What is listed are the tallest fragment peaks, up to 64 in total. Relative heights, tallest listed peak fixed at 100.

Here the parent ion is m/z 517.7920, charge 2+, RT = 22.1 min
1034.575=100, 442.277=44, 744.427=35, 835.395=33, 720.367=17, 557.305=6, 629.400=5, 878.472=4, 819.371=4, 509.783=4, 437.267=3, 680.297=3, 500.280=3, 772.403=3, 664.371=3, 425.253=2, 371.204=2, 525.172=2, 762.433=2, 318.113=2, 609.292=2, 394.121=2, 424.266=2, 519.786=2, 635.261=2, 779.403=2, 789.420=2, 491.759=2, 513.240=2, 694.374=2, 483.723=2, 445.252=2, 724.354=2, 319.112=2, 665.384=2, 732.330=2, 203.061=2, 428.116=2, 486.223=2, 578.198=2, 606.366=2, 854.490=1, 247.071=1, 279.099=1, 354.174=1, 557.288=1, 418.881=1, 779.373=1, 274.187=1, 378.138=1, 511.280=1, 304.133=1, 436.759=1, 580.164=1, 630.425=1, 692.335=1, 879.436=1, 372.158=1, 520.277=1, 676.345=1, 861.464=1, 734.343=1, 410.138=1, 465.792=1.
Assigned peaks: 664.371 is y(6), 779.403 is y(7) +D, 878.472 is y(8) +V, 371.204 is b(3) +RVD, 676.345 is b(6) +SAF, 789.420 is b(7) +L, 354.174 is b(3)-NH3, 772.403 is b(7)-NH3, 1034.575 is parent
Possible peptides:
* RVDSAFLAR, fairly confident
PTMs: none; Formula: C45H75N15O13; Calculated mass: 1033.5669 Da; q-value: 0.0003; From protein: Uronate isomerase (uxaC, B8H5V4); Location: 432-440; Protein's organism: Caulobacter vibrioides; Neutral mass: 1033.569 Da; Stretches of unproven order: S4-F6, A8-R9

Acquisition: Organism(s): Caulobacter vibrioides NA1000. Protease: trypsin. What were the spectra measured on? timsTOF Pro.